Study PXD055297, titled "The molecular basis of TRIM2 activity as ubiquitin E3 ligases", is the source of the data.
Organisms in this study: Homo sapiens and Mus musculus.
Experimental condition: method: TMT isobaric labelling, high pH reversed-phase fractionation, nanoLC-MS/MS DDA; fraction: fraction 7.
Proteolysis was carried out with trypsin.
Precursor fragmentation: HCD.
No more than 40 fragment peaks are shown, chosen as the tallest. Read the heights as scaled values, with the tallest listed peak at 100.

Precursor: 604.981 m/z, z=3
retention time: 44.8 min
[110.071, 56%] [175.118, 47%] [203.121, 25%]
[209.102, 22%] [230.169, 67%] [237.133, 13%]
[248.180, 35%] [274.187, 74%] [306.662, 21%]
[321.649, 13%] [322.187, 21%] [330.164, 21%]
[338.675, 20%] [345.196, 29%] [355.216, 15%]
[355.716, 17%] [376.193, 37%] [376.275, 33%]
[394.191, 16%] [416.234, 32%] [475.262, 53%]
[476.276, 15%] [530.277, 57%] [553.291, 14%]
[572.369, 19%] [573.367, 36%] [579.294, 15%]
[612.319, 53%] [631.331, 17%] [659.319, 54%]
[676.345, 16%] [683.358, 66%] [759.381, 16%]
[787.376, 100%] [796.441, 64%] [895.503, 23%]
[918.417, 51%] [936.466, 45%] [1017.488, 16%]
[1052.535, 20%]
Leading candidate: (+229.16)-DANEQMVLAHVSNR [very strong, 99%]
PTMs: a TMT 6/10/11-plex tag on the N-terminus; Calculated monoisotopic mass: 1811.9151 Da; Share of listed intensity explained: 66%; Bonds covered: 12 of 13; Protein's organism: Mus musculus; Observed mass: 1811.921 Da
Fragment assignments:
[110.071, 56%](H immonium) [175.118, 47%](y1) [203.121, 25%](?)
[209.102, 22%](AH internal) [230.169, 67%](whole tag) [237.133, 13%](HV internal)
[248.180, 35%](?) [274.187, 74%](?) [306.662, 21%](y5^2)
[321.649, 13%](?) [322.187, 21%](LAH internal) [330.164, 21%](?)
[338.675, 20%](?) [345.196, 29%](b1) [355.216, 15%](?)
[355.716, 17%](?) [376.193, 37%](y3) [376.275, 33%](?)
[394.191, 16%](?) [416.234, 32%](b2) [475.262, 53%](y4)
[476.276, 15%](?) [530.277, 57%](b3) [553.291, 14%](?)
[572.369, 19%](?) [573.367, 36%](?) [579.294, 15%](?)
[612.319, 53%](y5) [631.331, 17%](?) [659.319, 54%](b4)
[676.345, 16%](?) [683.358, 66%](y6) [759.381, 16%](a5)
[787.376, 100%](b5) [796.441, 64%](y7) [895.503, 23%](y8)
[918.417, 51%](b6) [936.466, 45%](?) [1017.488, 16%](b7)
[1052.535, 20%](?)